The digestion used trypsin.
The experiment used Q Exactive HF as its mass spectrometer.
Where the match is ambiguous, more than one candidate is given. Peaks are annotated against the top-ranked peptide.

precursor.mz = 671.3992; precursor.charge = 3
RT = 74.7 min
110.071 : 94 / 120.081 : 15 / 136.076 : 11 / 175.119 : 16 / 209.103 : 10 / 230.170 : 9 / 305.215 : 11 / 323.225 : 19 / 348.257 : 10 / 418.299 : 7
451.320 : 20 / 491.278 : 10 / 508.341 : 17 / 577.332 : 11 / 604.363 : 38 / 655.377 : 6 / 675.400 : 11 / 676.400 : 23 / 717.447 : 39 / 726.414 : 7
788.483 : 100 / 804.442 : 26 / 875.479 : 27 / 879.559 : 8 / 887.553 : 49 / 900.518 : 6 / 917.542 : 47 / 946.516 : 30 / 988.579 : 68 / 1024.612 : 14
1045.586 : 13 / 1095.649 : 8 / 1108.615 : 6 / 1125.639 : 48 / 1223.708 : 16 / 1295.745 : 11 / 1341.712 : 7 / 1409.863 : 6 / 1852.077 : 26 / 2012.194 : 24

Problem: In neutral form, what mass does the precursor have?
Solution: (m/z − 1.00728) × 3 = 2011.176 Da.

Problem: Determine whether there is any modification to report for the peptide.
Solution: Yes, as follows: a TMTpro tag on the N-terminus.

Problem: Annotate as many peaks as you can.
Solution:
175.119  y1
577.332  y5
676.400  y6
917.542  y8
988.579  y9
1125.639  y10
1295.745  y12
491.278  b2
604.363  b3
717.447  b4
788.483  b5
887.553  b6
1024.612  b7
1095.649  b8
1223.708  b9
900.518  y8-NH3
1108.615  y10-NH3
2012.194  parent
209.103  internal HA
110.071  imm H
305.215  tag ion

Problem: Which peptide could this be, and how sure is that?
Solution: [TMTpro]-GELLAVHAQIVSTLTR
ID confidence: 99%

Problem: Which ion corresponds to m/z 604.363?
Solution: m/z 604.363, ion b3, the first 3 residues (GEL), charge 1+.

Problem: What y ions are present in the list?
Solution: y1, y5, y6, y8, y9, y10 and y12.

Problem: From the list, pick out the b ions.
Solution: b2, b3, b4, b5, b6, b7, b8 and b9.

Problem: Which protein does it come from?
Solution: Vacuolar fusion protein MON1 homolog (Mon1b, A0A8I6G3S1), residues 224 to 239 (shared; other genes: 1).